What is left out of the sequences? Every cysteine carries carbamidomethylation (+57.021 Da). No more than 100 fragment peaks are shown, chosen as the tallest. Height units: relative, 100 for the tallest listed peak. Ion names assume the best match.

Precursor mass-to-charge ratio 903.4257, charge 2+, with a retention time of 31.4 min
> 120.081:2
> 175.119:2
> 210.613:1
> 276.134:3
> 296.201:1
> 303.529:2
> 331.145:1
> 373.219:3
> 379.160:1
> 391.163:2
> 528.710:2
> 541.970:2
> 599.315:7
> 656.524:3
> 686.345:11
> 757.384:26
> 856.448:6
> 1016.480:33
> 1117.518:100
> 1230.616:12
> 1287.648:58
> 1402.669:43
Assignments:
175.119  y1
373.219  y3
599.315  y5
686.345  y6
757.384  y7
856.448  y8
1016.480  y9
1117.518  y10
1230.616  y11
1287.648  y12
1402.669  y13
276.134  b3
331.145  int CVA
391.163  int FQD
120.081  imm(F)
Putative peptide: GAFQDGITCVASPEPTR - confident, 99%
Theoretical neutral mass: 1804.8414 Da; Share of listed intensity explained: 96%; Backbone bonds with an ion: 12 of 16; Order not fixed by the main ion series: G1-F3, P13-E14, P15-T16

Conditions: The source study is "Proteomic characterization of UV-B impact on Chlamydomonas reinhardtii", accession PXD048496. Taxonomy: Chlamydomonas reinhardtii. Proteins were cut into peptides with trypsin. Data acquired on Q Exactive HF.